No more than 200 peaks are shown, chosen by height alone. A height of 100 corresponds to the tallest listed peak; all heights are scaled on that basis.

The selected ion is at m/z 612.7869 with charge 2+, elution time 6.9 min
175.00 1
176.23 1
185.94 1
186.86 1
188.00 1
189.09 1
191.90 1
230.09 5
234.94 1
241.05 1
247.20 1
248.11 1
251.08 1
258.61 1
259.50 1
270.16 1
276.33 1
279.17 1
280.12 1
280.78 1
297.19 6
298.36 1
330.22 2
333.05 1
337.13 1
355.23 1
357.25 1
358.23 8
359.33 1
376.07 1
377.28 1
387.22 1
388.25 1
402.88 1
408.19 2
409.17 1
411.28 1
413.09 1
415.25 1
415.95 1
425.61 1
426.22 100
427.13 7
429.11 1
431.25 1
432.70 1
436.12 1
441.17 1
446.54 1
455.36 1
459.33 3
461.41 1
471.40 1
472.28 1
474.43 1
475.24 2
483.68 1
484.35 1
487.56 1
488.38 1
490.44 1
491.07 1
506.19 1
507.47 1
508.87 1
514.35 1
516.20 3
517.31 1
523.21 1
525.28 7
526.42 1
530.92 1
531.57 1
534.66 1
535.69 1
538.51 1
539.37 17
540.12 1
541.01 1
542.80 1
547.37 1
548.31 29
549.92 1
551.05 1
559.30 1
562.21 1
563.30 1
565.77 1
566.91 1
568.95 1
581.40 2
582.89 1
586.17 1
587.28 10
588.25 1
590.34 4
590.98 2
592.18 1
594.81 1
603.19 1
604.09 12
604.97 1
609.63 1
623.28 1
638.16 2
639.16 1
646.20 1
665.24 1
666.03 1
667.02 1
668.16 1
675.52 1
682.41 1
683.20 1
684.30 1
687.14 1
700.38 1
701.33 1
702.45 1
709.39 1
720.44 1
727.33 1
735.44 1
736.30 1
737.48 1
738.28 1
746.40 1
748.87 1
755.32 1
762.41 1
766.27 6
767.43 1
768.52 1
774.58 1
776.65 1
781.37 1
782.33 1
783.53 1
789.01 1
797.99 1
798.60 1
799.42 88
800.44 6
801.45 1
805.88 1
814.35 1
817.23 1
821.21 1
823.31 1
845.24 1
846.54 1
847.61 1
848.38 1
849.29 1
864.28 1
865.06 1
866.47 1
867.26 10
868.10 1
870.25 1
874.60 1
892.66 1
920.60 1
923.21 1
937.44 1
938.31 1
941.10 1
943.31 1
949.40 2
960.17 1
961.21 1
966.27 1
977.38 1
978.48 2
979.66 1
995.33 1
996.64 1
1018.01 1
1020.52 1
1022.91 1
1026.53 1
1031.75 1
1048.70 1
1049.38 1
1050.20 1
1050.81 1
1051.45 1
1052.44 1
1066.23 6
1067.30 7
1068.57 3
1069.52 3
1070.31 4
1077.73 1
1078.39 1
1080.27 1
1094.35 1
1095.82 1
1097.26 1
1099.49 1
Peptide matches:
- [+229.1629]-QTGAPDAGQE with a sodium ion in place of a proton (+21.982 Da) (unlocalised) [90%]
Protein: T-complex protein 1 subunit gamma (Cct3, P80318); Residues: 536-545; Taxon: Mus musculus; Measured neutral mass: 1223.559 Da
What each peak is: 358.23 -> b_1 | 359.33 -> b_1 M+1 | 426.22 -> y_4 | 427.13 -> y_4 M+1 | 459.33 -> b_2 | 516.20 -> b_3 | 517.31 -> b_3 M+1 | 587.28 -> b_4 | 588.25 -> b_4 M+1 | 604.09 -> precursor-18^2 | 638.16 -> y_6 | 639.16 -> y_6 M+1 | 766.27 -> y_8 | 767.43 -> y_8 M+1 | 799.42 -> b_6 | 800.44 -> b_6 M+1 | 867.26 -> y_9 | 868.10 -> y_9 M+1

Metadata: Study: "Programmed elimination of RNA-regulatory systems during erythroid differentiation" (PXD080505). Species in the dataset: Homo sapiens and Mus musculus. The study asks how the CTLH (GID) ubiquitin ligase complex, directed by YPEL5, eliminates RNA-regulatory proteins during late erythropoiesis. These runs are the 12 basic reversed-phase fractions of one TMT-multiplexed proteomics experiment on sorted blood reticulocytes, apparently comparing mice deficient in UBE2H or MAEA (CTLH pathway components) with controls. Conditions of this sample: material: sorted blood reticulocytes; method: TMT multiplexed, SPS-MS3 with FAIMS; fraction: BPRP fraction 04. Peptides were generated by digestion with trypsin. Fragmented by CID. Expect fragment mass errors of up to 0.5 m/z.